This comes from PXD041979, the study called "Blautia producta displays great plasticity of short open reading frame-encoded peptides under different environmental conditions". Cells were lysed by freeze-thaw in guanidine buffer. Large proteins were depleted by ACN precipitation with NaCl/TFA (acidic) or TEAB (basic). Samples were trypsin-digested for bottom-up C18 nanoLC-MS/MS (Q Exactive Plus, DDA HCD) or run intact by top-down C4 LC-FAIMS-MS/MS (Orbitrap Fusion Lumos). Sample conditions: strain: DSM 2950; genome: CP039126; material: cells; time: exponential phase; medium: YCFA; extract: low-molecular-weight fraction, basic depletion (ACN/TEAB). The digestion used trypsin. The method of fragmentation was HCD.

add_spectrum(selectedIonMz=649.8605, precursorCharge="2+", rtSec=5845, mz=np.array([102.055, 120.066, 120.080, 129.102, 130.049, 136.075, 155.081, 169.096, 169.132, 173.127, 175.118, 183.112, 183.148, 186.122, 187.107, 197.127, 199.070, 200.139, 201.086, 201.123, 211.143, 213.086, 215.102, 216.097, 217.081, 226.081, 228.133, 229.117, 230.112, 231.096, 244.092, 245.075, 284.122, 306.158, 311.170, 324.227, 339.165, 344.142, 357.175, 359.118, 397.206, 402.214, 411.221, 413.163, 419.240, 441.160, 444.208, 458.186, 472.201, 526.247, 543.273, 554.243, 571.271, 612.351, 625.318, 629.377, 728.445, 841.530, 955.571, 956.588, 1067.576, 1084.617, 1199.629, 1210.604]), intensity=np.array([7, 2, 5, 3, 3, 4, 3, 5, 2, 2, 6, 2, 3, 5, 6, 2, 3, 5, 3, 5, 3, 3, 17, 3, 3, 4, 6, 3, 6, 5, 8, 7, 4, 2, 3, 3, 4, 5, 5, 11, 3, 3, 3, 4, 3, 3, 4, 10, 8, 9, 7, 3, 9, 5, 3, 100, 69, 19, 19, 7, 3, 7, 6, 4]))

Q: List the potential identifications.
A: VDENIVPILMR
Assignment confidence: 0.99
Other candidates: none close

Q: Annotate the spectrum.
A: 102.055 E immonium, 169.132 internal VP-CO, 175.118 y1, 183.148 internal PI-CO, 187.107 a2, 197.127 internal VP, 200.139 internal NI-CO, 211.143 internal PI, 215.102 b2, 216.097 internal EN-CO, 217.081 internal DE-CO, 226.081 internal EN-H2O, 228.133 internal NI, 244.092 internal EN, 245.075 internal DE, 306.158 y2, 324.227 internal PIL, 339.165 internal ENI-H2O, 344.142 b3, 357.175 internal ENI, 359.118 internal DEN, 402.214 y3-NH3, 419.240 y3, 441.160 b4-NH3, 458.186 b4, 472.201 internal DENI, 543.273 a5, 554.243 b5-NH3, 571.271 b5, 612.351 y5-NH3, 629.377 y5, 728.445 y6, 841.530 y7, 955.571 y8, 1084.617 y9, 1199.629 y10